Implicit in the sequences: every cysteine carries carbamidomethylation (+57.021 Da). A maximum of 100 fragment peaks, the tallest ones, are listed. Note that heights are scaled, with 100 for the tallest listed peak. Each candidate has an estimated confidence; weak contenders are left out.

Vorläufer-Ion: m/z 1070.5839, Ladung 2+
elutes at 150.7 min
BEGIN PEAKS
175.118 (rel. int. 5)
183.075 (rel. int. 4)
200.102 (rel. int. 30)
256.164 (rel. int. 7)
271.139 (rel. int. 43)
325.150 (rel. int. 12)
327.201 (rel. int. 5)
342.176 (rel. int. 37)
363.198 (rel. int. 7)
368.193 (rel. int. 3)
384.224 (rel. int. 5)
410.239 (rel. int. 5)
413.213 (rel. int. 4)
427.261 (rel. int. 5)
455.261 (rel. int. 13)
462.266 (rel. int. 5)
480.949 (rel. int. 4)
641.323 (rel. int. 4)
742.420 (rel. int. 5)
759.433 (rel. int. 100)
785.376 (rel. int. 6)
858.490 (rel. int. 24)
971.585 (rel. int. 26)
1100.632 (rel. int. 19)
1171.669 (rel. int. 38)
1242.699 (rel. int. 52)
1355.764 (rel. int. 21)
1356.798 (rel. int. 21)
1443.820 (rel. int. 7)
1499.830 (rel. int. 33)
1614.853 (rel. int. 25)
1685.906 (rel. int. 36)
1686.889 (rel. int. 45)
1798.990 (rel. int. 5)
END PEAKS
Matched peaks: y1 at 175.118, y3 at 363.198, y4 at 462.266, y7 at 759.433, y9 at 971.585, y10 at 1100.632, y11 at 1171.669, y12 at 1242.699, y15 at 1499.830, y16 at 1614.853, y17 at 1685.906, y18 at 1798.990, b2 at 200.102, b3 at 271.139, b4 at 342.176, b5 at 455.261, b7 at 641.323, b9 at 785.376, b2-NH3 at 183.075, b4-NH3 at 325.150, int AAI at 256.164, int AAIA at 327.201, int QAAI at 384.224
Candidates: {"AQAAIADGSLAAEIVPVTVTSR": "confident, 99%"}
Modified residues: none
Explained intensity: 78%
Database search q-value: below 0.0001
From protein: Probable acyl-CoA thiolase (PA3925, G3XD40)
Location: 186-207
Precursor neutral mass: 2139.153 Da

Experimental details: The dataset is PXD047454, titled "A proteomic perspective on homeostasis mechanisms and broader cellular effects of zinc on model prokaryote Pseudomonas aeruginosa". The sample was taken from Pseudomonas aeruginosa PAO1. Sample details: material: cells; medium: M9 minimal medium; time: 16 h (mid-log phase). enzyme=trypsin. MS instrument: Q Exactive.